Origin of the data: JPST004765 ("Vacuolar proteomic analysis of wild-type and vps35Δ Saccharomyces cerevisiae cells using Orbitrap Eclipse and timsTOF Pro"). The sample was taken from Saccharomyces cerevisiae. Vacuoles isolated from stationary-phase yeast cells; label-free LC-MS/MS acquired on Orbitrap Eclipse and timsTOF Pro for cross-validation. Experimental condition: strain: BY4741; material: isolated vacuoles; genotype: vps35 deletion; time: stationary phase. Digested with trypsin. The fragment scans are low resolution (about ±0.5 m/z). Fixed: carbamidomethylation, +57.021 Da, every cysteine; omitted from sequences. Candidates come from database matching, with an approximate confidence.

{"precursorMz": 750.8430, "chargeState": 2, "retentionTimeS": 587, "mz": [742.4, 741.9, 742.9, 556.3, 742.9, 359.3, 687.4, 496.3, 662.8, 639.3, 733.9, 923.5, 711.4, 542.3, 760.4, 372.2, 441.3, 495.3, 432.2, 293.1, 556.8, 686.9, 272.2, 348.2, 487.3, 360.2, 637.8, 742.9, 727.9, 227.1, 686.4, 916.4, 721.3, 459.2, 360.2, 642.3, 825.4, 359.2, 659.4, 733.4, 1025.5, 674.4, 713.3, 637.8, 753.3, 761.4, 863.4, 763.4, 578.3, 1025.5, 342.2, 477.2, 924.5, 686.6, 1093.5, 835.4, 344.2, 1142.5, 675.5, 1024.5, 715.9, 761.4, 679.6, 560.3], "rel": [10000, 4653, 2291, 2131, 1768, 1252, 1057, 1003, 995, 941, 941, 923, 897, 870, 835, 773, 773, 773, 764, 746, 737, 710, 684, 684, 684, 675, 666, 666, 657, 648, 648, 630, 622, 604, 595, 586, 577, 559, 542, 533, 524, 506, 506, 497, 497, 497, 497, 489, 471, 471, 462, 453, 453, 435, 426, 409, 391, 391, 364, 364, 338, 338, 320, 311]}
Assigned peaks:
y2 +PR: 272.2
y3 +S: 359.3
y4 +H: 496.3
y5 +Y: 659.4
y6 +T: 760.4
y7 +Y: 923.5
y8 +T: 1024.5
y9++ +S: 556.3
y10++ +Y: 637.8
y11++ +P: 686.4
b2 +EP: 227.1
b4 +YS: 477.2
b5 +T: 578.3
b9: 1142.5
y3-NH3: 342.2
y5-NH3: 642.3
y9-H2O: 1093.5
b3-H2O: 372.2
b4-H2O: 459.2
b5-H2O: 560.3
a6: 713.3
parent-H2O++: 741.9
y6 13C: 761.4
y7 13C: 924.5
Candidates, best first:
* EPYSTYTYHSPR, firm, 99%
Theoretical neutral mass: 1499.6681 Da; Precursor error: +2.2 ppm; Bond coverage: 10 of 11; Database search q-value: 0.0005; Residues the ladder does not order: P11-R12